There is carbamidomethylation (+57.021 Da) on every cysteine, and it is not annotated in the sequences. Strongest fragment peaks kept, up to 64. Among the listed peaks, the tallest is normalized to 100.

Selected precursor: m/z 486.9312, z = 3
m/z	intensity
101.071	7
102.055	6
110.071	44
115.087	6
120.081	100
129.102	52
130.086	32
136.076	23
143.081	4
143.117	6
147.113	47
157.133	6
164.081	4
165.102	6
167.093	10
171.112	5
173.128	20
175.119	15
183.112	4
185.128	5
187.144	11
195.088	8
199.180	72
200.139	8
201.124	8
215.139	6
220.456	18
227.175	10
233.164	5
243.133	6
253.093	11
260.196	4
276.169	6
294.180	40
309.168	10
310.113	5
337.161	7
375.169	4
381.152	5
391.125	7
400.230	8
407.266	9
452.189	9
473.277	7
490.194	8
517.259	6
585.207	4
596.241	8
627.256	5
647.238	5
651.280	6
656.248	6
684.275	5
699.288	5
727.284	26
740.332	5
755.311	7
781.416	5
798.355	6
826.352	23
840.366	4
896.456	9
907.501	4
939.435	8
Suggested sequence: LIAAGHDSGMVIFK
Reliability: 0.99
PTMs: none | Theoretical neutral mass: 1457.7701 Da | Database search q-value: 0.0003 | Protein: Coatomer alpha subunit, putative (PF3D7_0606700, C6KSR5) | Residues the ladder does not order: A3-G5, D7-V11
Annotation:
101.071	7	?
102.055	6	?
110.071	44	Imm-H
115.087	6	internal AA-CO
120.081	100	Imm-F
129.102	52	y1-H2O
130.086	32	y1-NH3
136.076	23	?
143.081	4	internal AA
143.117	6	?
147.113	47	y1
157.133	6	internal IA-CO
164.081	4	?
165.102	6	?
167.093	10	internal GH-CO
171.112	5	?
173.128	20	?
175.119	15	?
183.112	4	?
185.128	5	internal IA
187.144	11	?
195.088	8	internal GH
199.180	72	a2
200.139	8	?
201.124	8	?
215.139	6	?
220.456	18	?
227.175	10	b2
233.164	5	?
243.133	6	?
253.093	11	internal HD
260.196	4	?
276.169	6	y2-H2O
294.180	40	y2
309.168	10	?
310.113	5	internal GHD
337.161	7	internal AAGH
375.169	4	internal SGMV
381.152	5	internal AGHD
391.125	7	internal DSGM
400.230	8	?
407.266	9	y3
452.189	9	?
473.277	7	?
490.194	8	?
517.259	6	y9++
585.207	4	?
596.241	8	?
627.256	5	?
647.238	5	?
651.280	6	?
656.248	6	?
684.275	5	?
699.288	5	?
727.284	26	?
740.332	5	?
755.311	7	?
781.416	5	?
798.355	6	?
826.352	23	?
840.366	4	?
896.456	9	y8
907.501	4	?
939.435	8	?

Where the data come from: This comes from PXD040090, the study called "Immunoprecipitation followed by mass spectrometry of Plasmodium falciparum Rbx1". Organism of origin: Plasmodium falciparum 3D7. Conditions of this sample: genotype: episomal PfRbx1-myc expression; treatment: Myc-Trap immunoprecipitation; extract: anti-Myc immunoprecipitate eluate. Peptides were generated by digestion with trypsin. Spectra were acquired by HCD fragmentation; the instrument was Q Exactive HF.